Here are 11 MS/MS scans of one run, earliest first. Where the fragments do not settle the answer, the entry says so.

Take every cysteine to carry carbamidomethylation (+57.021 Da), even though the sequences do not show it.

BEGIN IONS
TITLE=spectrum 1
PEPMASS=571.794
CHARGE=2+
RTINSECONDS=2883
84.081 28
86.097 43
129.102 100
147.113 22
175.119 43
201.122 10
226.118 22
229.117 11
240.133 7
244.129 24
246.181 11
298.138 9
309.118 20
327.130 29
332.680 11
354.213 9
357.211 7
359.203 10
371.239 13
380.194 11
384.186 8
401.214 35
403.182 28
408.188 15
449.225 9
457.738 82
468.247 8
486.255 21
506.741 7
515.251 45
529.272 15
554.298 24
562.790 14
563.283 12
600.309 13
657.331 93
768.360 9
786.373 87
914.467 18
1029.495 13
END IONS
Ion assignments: -
Best candidate: no reliable match

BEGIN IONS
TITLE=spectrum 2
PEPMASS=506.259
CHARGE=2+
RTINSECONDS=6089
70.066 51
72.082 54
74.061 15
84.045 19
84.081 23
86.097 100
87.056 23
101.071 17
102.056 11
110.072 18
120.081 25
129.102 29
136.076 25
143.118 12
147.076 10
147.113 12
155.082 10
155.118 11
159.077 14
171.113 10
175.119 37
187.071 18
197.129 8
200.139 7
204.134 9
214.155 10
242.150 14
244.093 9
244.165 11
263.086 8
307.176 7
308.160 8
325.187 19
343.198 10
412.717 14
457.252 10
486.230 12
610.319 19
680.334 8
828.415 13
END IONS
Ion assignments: 147.113 y1+; 610.319 y6+; 129.102 y1-H2O+; 147.076 a2+; 343.198 LSAA internal; 84.081 imm(K-NH3); 86.097 imm(L/I); 87.056 imm(N); 120.081 imm(F)
Best candidate: SSNLSAAFSK
Match probability: 45%

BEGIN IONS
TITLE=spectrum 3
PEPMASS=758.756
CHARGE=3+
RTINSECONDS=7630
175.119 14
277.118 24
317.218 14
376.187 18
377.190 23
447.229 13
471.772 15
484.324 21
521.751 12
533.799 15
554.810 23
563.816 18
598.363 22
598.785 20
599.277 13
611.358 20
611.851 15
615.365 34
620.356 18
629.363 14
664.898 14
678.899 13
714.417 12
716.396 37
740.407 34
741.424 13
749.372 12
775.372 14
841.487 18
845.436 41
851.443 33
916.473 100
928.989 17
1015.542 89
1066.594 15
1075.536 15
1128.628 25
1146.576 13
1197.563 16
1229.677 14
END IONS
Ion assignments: 317.218 y3+; 716.396 y7+; 845.436 y8+; 916.473 y9+; 1015.542 y10+; 1128.628 y11+; 1229.677 y12+; 484.324 b4+; 598.363 b5+; 841.487 b7+; 471.772 b8++; 629.363 b11++; 678.899 b12++; 714.417 b13++; 928.989 b17++; 563.816 b10-H2O++; 620.356 b11-H2O++
Best candidate: RITINKDTTTIVAEGNEVAVK at M+2
Match probability: 99%
Chemical formula: C97H170N28O34 | Calculated mass: 2271.2434 Da

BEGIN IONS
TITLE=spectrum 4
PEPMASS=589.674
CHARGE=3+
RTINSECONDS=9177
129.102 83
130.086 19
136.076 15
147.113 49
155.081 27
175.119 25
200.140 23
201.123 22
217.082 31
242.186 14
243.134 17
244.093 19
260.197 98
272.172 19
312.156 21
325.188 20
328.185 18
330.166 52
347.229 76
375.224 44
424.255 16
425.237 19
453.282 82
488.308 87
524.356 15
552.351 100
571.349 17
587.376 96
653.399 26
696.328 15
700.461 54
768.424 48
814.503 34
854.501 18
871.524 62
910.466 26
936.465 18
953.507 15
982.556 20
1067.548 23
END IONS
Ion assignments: -
Best candidate: none found

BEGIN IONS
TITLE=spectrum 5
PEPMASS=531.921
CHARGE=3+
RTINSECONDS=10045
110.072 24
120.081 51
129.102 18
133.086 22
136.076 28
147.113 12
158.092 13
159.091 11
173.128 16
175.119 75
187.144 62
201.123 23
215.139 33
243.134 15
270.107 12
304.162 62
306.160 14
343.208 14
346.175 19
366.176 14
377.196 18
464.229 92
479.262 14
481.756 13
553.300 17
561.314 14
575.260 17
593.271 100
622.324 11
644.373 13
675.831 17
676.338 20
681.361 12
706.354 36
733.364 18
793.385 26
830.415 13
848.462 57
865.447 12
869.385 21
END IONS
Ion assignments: 175.119 y1+; 306.160 y2+; 377.196 y3+; 464.229 y4+; 593.271 y5+; 553.300 b5+; 158.092 y1-NH3+; 575.260 y5-H2O+
Best candidate: LPDLNCTSVESAMR at M+1
Match probability: 90%
Chemical formula: C64H109N19O24S2 | Calculated mass: 1591.7334 Da

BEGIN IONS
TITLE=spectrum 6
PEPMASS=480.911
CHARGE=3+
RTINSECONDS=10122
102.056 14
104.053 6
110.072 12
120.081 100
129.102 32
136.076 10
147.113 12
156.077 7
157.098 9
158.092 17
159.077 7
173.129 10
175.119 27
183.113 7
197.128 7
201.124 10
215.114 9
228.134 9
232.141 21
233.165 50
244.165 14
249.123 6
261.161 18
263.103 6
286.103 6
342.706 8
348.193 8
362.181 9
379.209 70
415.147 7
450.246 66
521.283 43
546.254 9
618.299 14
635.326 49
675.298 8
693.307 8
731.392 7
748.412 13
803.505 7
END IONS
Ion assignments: 175.119 y1+; 232.141 y2+; 379.209 y3+; 450.246 y4+; 521.283 y5+; 635.326 y6+; 748.412 y7+; 261.161 b2+; 348.193 b3+; 693.307 b6+; 158.092 y1-NH3+; 215.114 y2-NH3+; 362.181 y3-NH3+; 618.299 y6-NH3+; 546.254 b5-H2O+; 675.298 b6-H2O+; 233.165 a2+; 173.129 LS-CO internal; 183.113 LS-H2O internal; 201.124 LS internal; 228.134 LN internal; 102.056 imm(E); 120.081 imm(F)
Best candidate: FLSN(+0.98)TELNAAFGR
Match probability: 95%
Chemical formula: C64H97N17O21 | Calculated mass: 1439.7045 Da

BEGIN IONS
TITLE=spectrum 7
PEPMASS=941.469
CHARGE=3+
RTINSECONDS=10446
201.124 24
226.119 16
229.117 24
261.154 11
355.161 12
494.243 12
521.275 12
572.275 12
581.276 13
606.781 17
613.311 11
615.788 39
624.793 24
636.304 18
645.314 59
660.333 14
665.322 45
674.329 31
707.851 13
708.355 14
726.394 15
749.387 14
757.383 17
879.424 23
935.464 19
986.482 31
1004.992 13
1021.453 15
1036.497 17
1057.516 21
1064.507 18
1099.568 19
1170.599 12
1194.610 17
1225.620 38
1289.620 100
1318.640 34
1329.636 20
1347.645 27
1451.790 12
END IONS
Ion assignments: 261.154 y2+; 521.275 y4+; 636.304 y5+; 749.387 y6+; 935.464 y7+; 1064.507 y8+; 1289.620 y10+; 645.314 y10++; 1318.640 y23++; 879.424 y23+++; 1036.497 b19++; 1225.620 y10-CH4SO+; 613.311 y10-CH4SO++; 707.851 b14-H2O++; 757.383 b15-H2O++; 355.161 PQE internal; 708.355 b14-H2O++ M+1
Best candidate: AIPNTHLVMHGSSSVPQEWLDM(+15.99)INK at M+2
Match probability: 90%
Chemical formula: C123H194N34O38S2 | Calculated mass: 2819.3735 Da

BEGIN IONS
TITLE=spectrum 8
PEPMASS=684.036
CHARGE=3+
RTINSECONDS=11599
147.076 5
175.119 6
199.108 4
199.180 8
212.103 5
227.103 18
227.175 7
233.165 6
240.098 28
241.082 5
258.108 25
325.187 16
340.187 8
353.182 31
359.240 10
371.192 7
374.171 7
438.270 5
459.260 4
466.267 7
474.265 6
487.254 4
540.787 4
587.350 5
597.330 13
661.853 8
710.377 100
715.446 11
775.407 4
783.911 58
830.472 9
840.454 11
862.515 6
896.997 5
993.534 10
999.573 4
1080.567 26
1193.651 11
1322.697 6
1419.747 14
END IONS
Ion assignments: -
Best candidate: none found

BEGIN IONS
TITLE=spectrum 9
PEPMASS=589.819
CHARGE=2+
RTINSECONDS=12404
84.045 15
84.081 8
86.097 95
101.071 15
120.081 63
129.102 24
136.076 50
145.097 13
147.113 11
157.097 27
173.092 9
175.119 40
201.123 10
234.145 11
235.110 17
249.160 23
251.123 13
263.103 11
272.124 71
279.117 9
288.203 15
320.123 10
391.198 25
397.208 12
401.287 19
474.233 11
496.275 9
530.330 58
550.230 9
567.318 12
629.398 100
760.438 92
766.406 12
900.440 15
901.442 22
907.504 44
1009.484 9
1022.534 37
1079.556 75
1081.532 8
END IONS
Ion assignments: 175.119 y1+; 288.203 y2+; 401.287 y3+; 530.330 y4+; 629.398 y5+; 760.438 y6+; 907.504 y7+; 1022.534 y8+; 1079.556 y9+; 157.097 b2+; 272.124 b3+; 550.230 b5+; 129.102 a2+; 251.123 FM-CO internal; 263.103 DF internal; 279.117 FM internal; 320.123 GDF internal; 84.045 imm(E-H2O); 86.097 imm(L/I); 120.081 imm(F)
Best candidate: VGDFMVELLR
Match probability: 99%
Chemical formula: C53H87N13O15S | Calculated mass: 1177.6165 Da

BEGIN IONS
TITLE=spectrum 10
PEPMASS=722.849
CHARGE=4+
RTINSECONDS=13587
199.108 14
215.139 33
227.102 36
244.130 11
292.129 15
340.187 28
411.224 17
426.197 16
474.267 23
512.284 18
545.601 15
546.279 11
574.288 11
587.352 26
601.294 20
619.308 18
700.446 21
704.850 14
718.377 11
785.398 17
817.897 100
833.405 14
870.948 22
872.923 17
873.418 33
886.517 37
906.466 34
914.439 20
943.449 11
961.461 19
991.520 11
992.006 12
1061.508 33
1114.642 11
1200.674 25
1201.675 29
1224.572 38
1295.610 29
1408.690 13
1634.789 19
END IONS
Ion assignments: 512.284 y4+; 785.398 y6+; 914.439 y7+; 1061.508 y8+; 1224.572 y9+; 1295.610 y10+; 1408.690 y11+; 704.850 y11++; 1634.789 y13+; 817.897 y13++; 545.601 y13+++; 833.405 b8+; 961.461 b10+; 872.923 y14-H2O++; 873.418 y14-NH3++; 943.449 b10-H2O+; 199.108 PE-CO internal; 215.139 TL internal; 227.102 PE internal; 292.129 YQ internal; 340.187 PEL internal; 411.224 PELA internal; 574.288 PELAY internal
Best candidate: AGFDTLVEAGYQPELAYFECLHEVK at M+2
Match probability: 90%
Chemical formula: C132H192N30O41S | Calculated mass: 2885.3582 Da

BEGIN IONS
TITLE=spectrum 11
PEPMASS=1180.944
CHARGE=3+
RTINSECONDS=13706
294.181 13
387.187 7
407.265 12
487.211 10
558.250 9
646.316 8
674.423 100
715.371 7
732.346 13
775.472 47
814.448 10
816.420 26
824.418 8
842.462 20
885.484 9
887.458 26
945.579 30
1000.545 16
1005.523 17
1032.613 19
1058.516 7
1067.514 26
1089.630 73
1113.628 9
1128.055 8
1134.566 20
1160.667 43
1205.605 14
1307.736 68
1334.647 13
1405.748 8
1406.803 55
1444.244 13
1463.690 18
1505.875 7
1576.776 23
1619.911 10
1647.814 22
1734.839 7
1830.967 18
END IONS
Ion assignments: -
Best candidate: no confident match

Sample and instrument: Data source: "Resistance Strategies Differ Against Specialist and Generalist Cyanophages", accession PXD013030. The study examines how naturally resistant marine Synechococcus cyanobacteria resist infection by specialist and generalist cyanophages, and whether resistance acts outside the cell (blocking entry) or inside it (arrest during infection). Proteomics was run on cyanobacterial cultures infected with cyanophages, plus an uninfected culture. Sample details: organism: Synechococcus; treatment: cyanophage infection. Digestion: trypsin. Instrument = Q Exactive; fragmentation = HCD.